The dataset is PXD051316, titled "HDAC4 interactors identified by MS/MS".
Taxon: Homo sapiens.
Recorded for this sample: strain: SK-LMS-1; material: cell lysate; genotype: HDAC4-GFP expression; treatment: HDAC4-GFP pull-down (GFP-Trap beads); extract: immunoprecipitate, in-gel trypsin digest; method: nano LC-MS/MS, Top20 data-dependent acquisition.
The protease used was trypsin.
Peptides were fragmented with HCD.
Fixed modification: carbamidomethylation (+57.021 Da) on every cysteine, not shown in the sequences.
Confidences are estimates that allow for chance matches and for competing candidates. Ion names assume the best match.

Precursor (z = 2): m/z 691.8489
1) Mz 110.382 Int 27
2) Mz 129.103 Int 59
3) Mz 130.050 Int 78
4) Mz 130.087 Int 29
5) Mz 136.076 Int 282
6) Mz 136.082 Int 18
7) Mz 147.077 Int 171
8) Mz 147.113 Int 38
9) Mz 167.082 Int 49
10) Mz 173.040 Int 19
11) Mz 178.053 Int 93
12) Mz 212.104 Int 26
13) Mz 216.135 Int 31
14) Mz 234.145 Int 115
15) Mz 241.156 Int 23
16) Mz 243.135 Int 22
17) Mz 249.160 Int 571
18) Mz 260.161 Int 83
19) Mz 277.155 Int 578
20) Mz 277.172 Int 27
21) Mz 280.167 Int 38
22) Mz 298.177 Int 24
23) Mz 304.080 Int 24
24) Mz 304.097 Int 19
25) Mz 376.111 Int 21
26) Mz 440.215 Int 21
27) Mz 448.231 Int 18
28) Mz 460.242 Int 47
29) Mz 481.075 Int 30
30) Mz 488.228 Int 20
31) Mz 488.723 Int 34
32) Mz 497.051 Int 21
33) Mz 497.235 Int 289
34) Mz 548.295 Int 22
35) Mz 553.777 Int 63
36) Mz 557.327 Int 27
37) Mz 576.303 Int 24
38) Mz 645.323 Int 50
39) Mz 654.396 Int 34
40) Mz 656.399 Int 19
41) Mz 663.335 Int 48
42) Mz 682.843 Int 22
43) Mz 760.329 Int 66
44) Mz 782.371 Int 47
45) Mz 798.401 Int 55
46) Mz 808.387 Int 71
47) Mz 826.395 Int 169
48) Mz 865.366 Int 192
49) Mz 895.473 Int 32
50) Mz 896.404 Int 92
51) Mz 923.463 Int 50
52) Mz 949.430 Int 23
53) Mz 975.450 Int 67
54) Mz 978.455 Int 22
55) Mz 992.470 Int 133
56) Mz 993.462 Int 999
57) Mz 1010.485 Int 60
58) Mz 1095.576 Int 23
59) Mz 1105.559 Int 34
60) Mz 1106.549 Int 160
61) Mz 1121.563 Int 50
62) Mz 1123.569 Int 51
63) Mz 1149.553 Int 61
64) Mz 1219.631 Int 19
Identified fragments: nothing assigned
Assignment: no reliable match
Neutral mass: 1381.683 Da